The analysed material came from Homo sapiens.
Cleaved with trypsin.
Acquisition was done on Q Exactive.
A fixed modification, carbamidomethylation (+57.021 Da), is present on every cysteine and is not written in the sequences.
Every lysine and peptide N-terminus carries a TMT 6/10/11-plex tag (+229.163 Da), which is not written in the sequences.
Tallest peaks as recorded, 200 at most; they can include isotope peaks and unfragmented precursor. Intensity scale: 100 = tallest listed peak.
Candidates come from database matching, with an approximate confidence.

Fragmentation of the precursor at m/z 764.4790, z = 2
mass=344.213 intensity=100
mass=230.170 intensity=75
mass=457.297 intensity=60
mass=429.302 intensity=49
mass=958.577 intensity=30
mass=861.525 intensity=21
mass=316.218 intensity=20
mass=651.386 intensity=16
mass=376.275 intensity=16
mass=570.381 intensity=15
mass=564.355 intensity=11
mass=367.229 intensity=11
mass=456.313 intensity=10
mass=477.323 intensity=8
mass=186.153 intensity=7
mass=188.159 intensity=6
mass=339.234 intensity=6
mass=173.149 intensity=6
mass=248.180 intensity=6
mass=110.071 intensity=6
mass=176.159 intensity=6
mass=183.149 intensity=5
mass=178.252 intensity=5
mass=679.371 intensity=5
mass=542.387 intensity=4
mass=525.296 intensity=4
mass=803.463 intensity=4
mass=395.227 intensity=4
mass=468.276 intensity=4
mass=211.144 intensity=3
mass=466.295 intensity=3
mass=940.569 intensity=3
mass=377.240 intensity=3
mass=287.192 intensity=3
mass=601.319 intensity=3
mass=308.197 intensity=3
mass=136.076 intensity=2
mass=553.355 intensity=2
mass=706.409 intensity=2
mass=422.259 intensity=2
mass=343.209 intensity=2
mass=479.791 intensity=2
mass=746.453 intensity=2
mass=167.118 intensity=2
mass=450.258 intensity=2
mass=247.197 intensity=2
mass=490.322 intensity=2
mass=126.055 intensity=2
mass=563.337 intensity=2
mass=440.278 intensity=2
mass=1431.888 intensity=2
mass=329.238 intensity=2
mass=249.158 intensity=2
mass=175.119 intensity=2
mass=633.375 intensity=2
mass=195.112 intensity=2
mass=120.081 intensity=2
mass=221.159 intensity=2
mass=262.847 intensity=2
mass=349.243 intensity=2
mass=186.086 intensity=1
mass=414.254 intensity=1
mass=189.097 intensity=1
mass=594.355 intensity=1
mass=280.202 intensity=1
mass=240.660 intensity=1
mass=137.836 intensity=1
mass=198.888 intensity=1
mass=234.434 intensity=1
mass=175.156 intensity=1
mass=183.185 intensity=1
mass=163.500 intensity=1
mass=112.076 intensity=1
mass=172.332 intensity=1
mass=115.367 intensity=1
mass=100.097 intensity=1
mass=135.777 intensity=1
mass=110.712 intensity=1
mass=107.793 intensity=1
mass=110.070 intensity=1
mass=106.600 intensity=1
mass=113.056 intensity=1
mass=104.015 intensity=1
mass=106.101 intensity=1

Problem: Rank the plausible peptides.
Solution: NIIPPLSSTK, probability 0.99

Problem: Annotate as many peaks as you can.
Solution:
y1 +K: 376.275
y2 +T: 477.323
y3 +S: 564.355
y4 +S: 651.386
y6 +PL: 861.525
y7 +P: 958.577
y7++: 479.791
b1 +N: 344.213
b2 +I: 457.297
b3 +I: 570.381
y4-H2O: 633.375
y6-H2O++: 422.259
y7-H2O: 940.569
b3-NH3: 553.355
a1: 316.218
a2: 429.302
a3: 542.387
int(PP-CO): 167.118
int(IP-CO): 183.149
int(PP): 195.112
int(IP): 211.144
int(IPP): 308.197
int(PPLS): 395.227
cleaved tag: 230.170

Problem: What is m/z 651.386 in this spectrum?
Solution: m/z 651.386 is y4: the last 4 residues (SSTK), charge 1+.

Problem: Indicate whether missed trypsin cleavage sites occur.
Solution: No.

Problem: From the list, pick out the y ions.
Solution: y1, y2, y3, y4, y6 and y7.